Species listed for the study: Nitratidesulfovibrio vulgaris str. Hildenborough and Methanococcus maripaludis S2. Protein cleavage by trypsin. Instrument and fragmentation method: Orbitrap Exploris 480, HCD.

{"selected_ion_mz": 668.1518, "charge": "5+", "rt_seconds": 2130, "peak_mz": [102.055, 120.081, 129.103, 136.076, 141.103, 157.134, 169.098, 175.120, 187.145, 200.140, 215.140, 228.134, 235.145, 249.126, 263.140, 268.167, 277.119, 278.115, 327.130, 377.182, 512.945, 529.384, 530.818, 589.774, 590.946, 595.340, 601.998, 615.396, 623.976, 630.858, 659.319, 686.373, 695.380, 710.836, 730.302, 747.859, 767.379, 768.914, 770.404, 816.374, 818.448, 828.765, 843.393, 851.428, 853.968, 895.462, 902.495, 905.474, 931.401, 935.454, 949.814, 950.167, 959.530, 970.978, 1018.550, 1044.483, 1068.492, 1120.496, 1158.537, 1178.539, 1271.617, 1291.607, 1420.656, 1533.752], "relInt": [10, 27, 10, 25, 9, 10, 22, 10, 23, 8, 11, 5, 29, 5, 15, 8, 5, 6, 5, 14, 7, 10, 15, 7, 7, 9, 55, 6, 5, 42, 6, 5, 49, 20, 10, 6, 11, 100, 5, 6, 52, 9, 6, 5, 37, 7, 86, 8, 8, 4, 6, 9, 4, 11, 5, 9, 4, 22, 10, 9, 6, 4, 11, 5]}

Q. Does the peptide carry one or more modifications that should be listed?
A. Negative.

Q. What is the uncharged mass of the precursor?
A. Taking the proton mass 1.00728 off the m/z and then multiplying by 5 gives 3335.723 Da.

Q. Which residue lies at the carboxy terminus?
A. Residue: arginine (R).

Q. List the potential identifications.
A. VYNLDGSEKGDIELPAVFEAEYRPDLIKR (confidence 99%)

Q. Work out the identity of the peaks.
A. imm(E) (102.055); imm(F) (120.081); imm(Y) (136.076); internal PA-CO (141.103); internal PA (169.098); y1 (175.120); y3-NH3²⁺ (200.140); internal NL (228.134); a2 (235.145); internal FE-CO (249.126); b2 (263.140); internal PAV (268.167); internal FE (277.119); internal YN (278.115); b3 (377.182); y12³⁺ (512.945); y4 (529.384); y8²⁺ (530.818); b11²⁺ (589.774); y9²⁺ (595.340); y15³⁺ (601.998); y10²⁺ (630.858); y11-H2O²⁺ (686.373); y11²⁺ (695.380); b13²⁺ (710.836); b14²⁺ (767.379); y12²⁺ (768.914); y13²⁺ (818.448); b16²⁺ (851.428); y14²⁺ (853.968); y15²⁺ (902.495); b11 (1178.539); b13 (1420.656); b14 (1533.752)

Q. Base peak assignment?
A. mz=768.914; ion=y12²⁺; description=the last 12 residues (FEAEYRPDLIKR), charge 2+